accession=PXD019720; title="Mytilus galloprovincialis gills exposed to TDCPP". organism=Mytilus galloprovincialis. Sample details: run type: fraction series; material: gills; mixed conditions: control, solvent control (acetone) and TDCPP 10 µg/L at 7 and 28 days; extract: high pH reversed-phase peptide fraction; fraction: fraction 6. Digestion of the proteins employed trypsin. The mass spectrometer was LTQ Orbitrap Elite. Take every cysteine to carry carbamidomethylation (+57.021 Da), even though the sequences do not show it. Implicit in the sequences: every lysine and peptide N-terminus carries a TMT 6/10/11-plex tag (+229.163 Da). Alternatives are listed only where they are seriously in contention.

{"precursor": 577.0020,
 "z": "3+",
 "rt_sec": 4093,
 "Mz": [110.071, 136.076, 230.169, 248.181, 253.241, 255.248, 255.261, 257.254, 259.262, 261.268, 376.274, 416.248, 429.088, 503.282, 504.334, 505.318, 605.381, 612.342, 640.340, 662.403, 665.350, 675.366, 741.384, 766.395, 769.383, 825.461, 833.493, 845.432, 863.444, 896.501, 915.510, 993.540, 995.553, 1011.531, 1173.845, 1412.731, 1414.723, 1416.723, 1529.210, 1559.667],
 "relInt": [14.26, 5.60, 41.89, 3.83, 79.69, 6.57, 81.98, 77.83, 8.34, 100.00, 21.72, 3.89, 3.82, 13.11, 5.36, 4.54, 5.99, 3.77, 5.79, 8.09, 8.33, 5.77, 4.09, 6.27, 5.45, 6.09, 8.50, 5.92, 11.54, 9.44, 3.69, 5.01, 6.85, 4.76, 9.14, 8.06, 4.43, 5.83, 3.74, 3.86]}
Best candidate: KMDAYGTQK
Estimated confidence: 90%
Not ruled out: none close
Mods: only the fixed ones
Molecular formula: C68[13C]12H132N15[15N]3O21S
Precursor mass error: -0.4 ppm
Explained intensity: 19%
Source protein: Selenoprotein N (MGAL_10B089030, A0A8B6FND8)
Measured neutral mass: 1727.984 Da
Order not fixed by the main ion series: K1-M2
Fragment ions: 230.169 intact tag | 376.274 y1 | 896.501 y6 | 833.493 b3 | 662.403 y4 | 825.461 y5 | 605.381 y3 | 136.076 imm Y | 504.334 y2 | 1011.531 y7